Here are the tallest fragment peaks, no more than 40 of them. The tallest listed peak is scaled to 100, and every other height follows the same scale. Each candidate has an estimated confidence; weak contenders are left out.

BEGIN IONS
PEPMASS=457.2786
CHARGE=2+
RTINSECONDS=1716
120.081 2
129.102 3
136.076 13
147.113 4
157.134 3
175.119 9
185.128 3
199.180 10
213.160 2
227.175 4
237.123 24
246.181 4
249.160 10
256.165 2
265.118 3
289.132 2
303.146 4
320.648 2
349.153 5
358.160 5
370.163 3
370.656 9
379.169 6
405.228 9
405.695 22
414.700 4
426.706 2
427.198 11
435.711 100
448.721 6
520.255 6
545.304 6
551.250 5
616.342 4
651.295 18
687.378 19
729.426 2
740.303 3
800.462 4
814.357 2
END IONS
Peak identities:
- a2, 157.134
- y1, 175.119
- b2, 185.128
- y4, 545.304
- y5, 616.342
- y6, 729.426
- y7, 800.462
Top candidate: LALALQER
Chance of being right: 90%
PTMs: none
Elemental formula: C40H72N12O12
Monoisotopic mass: 912.5393 Da
Intensity explained: 9%
Cleavages seen: 5 of 7
Observed mass: 912.543 Da
Order not shown by the fragments: L5-E7
Likely also present: TYMDVMR (2+), giving b2 265.118, y3 405.228, y4 520.255, y5 651.295, y6 814.357

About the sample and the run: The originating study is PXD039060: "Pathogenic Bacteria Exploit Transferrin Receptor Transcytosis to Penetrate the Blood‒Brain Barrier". Species sampled: Homo sapiens. The sample: strain: HBMEC (human brain microvascular endothelial cells). The peptides come from proteins digested with trypsin. Spectra were recorded on Q Exactive HF using HCD fragmentation.